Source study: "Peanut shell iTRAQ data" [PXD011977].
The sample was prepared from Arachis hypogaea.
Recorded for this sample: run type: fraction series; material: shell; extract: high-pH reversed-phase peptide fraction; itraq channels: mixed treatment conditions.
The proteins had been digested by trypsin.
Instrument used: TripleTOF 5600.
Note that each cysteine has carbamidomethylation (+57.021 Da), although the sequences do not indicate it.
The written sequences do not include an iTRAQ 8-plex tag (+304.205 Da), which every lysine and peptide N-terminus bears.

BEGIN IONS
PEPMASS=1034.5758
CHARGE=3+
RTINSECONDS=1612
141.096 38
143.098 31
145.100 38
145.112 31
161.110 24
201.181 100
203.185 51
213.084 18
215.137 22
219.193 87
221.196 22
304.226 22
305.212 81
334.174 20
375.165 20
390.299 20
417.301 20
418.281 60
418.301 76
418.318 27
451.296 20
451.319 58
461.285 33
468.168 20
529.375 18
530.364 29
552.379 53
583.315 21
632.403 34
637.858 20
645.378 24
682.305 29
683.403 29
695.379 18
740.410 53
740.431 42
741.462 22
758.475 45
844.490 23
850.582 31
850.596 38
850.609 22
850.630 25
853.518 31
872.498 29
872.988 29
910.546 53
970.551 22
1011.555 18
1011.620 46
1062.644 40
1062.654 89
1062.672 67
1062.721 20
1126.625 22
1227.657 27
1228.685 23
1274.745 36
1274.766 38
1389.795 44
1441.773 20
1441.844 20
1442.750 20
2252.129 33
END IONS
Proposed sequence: IKPDPDN(deam)GTITITDTGIGMTK (confidence 95%)
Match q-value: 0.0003; Neutral mass: 3100.706 Da
Fragment ions:
cleaved tag: 305.212
b1: 418.301
b4: 1062.672
y1: 451.319
y6: 910.546
b7: 1389.795
y4: 740.431
b2: 850.596
b6: 1274.766
y19: 2252.129
y5: 853.518
y3: 683.403
b11-H2O++: 872.498
b11-NH3++: 872.988
y9: 1227.657
y8: 1126.625
y11: 1441.773
a1: 390.299